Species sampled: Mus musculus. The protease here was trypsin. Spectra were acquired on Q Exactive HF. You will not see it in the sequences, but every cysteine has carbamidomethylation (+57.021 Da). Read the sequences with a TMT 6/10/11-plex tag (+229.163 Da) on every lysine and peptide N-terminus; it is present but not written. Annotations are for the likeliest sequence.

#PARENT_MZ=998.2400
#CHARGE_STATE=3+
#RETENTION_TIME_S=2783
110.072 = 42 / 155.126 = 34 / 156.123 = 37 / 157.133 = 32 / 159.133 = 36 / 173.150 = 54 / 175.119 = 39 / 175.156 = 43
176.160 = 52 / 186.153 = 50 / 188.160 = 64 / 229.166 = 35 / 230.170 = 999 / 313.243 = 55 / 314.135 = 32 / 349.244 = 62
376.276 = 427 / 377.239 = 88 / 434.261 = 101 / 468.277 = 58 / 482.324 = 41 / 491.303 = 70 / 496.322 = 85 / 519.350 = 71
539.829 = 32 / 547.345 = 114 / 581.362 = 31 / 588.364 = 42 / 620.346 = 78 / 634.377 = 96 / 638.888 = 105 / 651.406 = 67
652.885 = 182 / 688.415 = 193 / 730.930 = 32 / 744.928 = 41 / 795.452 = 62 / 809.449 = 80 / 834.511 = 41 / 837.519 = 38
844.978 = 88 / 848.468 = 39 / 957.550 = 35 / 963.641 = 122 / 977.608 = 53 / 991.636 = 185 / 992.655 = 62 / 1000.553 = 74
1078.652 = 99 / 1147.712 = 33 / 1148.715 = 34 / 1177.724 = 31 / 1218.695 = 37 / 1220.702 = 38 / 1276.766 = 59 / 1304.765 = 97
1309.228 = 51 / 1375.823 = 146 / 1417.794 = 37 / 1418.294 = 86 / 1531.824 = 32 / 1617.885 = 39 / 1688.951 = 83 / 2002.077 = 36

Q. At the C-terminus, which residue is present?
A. Lysine [K].

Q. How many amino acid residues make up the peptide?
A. Its length is 19 residues.

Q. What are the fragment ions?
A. {"376.276": "y1 +K", "491.303": "y2 +D", "620.346": "y3 +E", "977.608": "y4 +K", "1078.652": "y5 +T", "539.829": "y5++", "1177.724": "y6 +V", "1375.823": "y8 +PT", "688.415": "y8++", "1688.951": "y11 +PSE", "844.978": "y11++", "2002.077": "y14 +PSE", "377.239": "b1 +F", "434.261": "b2 +G", "547.345": "b3 +L", "634.377": "b4 +S", "991.636": "b5 +K", "496.322": "b5++", "588.364": "b7++ +PS", "1304.765": "b8 +E", "652.885": "b8++", "744.928": "b10++ +PS", "1617.885": "b11 +E", "809.449": "b11++", "1309.228": "b18++", "349.244": "a1", "519.350": "a3", "963.641": "a5", "1276.766": "a8", "314.135": "int. PSE", "230.170": "tag ion"}

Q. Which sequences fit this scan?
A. FGLSKPSEPSEPTVTKEDK (99%)

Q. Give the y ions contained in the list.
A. y1, y2, y3, y4, y5, y6, y8, y11 and y14.

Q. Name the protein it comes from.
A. Titin (Ttn, A2ASS6), residues 32989 to 33007.

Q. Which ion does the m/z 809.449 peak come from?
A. The ion observed at m/z 809.449 is b11++. It represents the first 11 residues (FGLSKPSEPSE), charge 2+.